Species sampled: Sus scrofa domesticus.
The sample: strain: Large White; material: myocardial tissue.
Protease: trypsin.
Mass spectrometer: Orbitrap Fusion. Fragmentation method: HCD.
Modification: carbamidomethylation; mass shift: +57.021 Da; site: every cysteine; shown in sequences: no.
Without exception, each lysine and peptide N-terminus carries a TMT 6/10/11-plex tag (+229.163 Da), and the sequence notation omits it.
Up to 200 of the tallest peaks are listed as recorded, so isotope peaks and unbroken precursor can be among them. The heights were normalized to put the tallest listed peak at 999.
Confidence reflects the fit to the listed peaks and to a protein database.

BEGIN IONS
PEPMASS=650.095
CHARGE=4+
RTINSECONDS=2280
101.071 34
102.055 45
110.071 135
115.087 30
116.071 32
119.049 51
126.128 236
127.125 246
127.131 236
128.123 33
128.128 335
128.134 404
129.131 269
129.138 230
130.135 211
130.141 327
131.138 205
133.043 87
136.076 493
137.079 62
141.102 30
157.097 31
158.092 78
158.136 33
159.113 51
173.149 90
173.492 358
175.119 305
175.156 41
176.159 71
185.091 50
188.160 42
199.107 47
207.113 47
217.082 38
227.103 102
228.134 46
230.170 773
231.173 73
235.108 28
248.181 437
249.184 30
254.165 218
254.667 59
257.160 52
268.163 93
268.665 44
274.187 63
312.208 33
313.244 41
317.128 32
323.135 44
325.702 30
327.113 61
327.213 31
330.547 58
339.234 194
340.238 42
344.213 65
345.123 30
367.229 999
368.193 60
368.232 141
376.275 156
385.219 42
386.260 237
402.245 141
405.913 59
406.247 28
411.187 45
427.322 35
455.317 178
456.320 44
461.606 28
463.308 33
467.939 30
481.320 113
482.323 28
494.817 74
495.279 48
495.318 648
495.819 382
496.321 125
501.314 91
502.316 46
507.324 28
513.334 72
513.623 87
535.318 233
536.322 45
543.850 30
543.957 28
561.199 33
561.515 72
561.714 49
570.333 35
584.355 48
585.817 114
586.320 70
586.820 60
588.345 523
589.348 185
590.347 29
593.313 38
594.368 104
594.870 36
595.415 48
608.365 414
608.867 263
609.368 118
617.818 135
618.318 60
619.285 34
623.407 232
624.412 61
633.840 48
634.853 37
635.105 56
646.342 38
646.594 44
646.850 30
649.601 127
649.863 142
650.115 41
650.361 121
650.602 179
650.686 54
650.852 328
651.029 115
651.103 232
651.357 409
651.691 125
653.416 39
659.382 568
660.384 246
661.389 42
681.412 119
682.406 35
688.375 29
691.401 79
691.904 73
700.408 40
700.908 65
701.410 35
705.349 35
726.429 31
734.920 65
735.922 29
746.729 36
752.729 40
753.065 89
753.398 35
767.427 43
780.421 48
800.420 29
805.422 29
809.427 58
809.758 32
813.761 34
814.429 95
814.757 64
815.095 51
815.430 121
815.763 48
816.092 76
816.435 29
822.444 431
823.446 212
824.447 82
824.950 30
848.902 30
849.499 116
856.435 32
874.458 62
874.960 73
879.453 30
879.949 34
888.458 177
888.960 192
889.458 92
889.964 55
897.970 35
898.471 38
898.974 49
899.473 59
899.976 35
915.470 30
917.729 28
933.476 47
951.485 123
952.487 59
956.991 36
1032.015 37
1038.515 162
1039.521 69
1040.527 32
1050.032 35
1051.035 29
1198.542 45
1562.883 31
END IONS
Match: HPAPKPEPSCSEYASVQVR
Confidence in the match: high, 99%
Alternatives: -
PTMs: only the fixed ones; Formula: C108[13C]8H183N29[15N]2O34S; Calculated monoisotopic mass: 2596.3474 Da; Cleavages seen: 14 of 18; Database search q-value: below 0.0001; Neutral mass: 2596.351 Da; Order not fixed by the main ion series: P2-A3, P4-K5, P6-E7, P8-S9
Ions assigned: 367.229 is b1 | 230.170 is intact tag | 495.318 is b5^2+ | 659.382 is y6 | 588.345 is y5 | 136.076 is imm(Y) | 822.444 is y7 | 608.365 is b7^2+ | 128.134 is reporter ion | 495.819 is b5^2+ M+1 | 128.128 is reporter ion | 130.141 is reporter ion | 175.119 is y1 | 129.131 is reporter ion | 608.867 is b7^2+ M+1 | 127.125 is reporter ion | 660.384 is y6 M+1 | 127.131 is reporter ion | 126.128 is reporter ion | 535.318 is b3 | 623.407 is PAPK internal | 129.138 is reporter ion | 823.446 is y7 M+1 | 130.135 is reporter ion | 131.138 is reporter ion | 339.234 is a1 | 888.960 is b12^2+ M+1 | 589.348 is y5 M+1 | 455.317 is PK internal | 888.458 is b12^2+ | 1038.515 is y9 | 402.245 is y3 | 368.232 is b1 M+1 | 110.071 is imm(H) | 496.321 is b5^2+ M+2 | 951.485 is y8 | 815.430 is b11-NH3^2+ | 681.412 is PKPE internal | 609.368 is b7^2+ M+2 | 849.499 is PAPKPE internal | 227.103 is PE internal | 268.163 is b3^2+ | 889.458 is b12^2+ M+2 | 501.314 is y4 | 133.043 is imm(C(cam)) | 824.447 is y7 M+2 | 691.401 is b9-H2O^2+ | 158.092 is y1-NH3 | 231.173 is intact tag M+1 | 691.904 is b9-H2O^2+ M+1 | 1039.521 is y9 M+1 | 700.908 is b9^2+ M+1 | 274.187 is y2 | 137.079 is imm(Y) M+1 | 327.113 is PSC-H2O internal | 624.412 is PAPK internal M+1 | 405.913 is b7^3+ | 952.487 is y8 M+1 | 330.547 is b5^3+ | 889.964 is b12^2+ M+3 | 257.160 is y2-NH3 | 185.091 is PS internal | 780.421 is b10^2+ | 584.355 is KPE internal | 199.107 is PE-CO internal | 207.113 is YA-CO internal | 933.476 is y8-H2O | 502.316 is y4 M+1 | 228.134 is VQ internal | 102.055 is imm(E) | 1198.542 is y10 | 536.322 is b3 M+1 | 411.187 is PEPS internal | 268.665 is b3^2+ M+1 | 456.320 is PK internal M+1 | 661.389 is y6 M+2 | 385.219 is y3-NH3 | 340.238 is a1 M+1 | 700.408 is b9^2+ | 217.082 is SE internal | 1032.015 is y16^2+ | 570.333 is y5-H2O | 427.322 is PK-CO internal | 701.410 is b9^2+ M+2 | 879.949 is b12-H2O^2+ M+1 | 101.071 is imm(Q) | 561.199 is PSCSE internal | 128.123 is reporter ion | 1040.527 is y9 M+2 | 157.097 is PS-CO internal | 879.453 is b12-H2O^2+ | 345.123 is PSC internal | 590.347 is y5 M+2 | 805.422 is y7-NH3 | 507.324 is a3 | 235.108 is YA internal | 406.247 is b7^3+ M+1